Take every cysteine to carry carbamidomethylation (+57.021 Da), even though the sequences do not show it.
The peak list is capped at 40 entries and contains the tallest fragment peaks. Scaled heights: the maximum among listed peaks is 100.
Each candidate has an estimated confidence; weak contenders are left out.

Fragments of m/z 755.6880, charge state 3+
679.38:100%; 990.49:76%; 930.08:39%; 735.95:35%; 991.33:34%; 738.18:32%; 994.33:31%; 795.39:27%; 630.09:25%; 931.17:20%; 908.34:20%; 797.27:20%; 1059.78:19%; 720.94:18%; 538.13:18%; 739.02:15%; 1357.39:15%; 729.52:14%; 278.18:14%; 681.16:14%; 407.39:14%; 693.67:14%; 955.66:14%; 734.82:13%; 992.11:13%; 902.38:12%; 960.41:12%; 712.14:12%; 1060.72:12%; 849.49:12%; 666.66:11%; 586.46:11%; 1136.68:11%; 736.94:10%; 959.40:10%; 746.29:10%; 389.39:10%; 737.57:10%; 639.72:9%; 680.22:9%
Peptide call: DAVADCDLVVEAVLEQMEMK (fairly high, 90%)
Precursor error: +2.1 ppm
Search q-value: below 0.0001
From protein: 3-hydroxybutyryl-CoA dehydrogenase (B2M23_01185, A0AAC9QR95)
Residues: 75-94
Neutral mass: 2264.042 Da
Order not fixed by the main ion series: D1-V3, A4-V9, V10-A12, E15-Q16
Peak identities: b13^2 at 679.38, y17^2 at 990.49, b17^2 at 930.08, b14^2 at 735.95, b18^2 at 994.33, y6 at 795.39, b12^2 at 630.09, y7 at 908.34, b19^2 at 1059.78, y4 at 538.13, y2 at 278.18, y3 at 407.39, b9 at 959.40

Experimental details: organism=Eubacterium limosum. Conditions of this sample: strain: ATCC 8486; genome: CP019962.1; material: cells; treatment: gamma-butyrobetaine as growth substrate; dose: 50 mM; medium: defined anaerobic low salt medium. Protease used: trypsin. Spectra from Orbitrap Fusion. Fragment masses are of low resolution, good to about 0.5 m/z.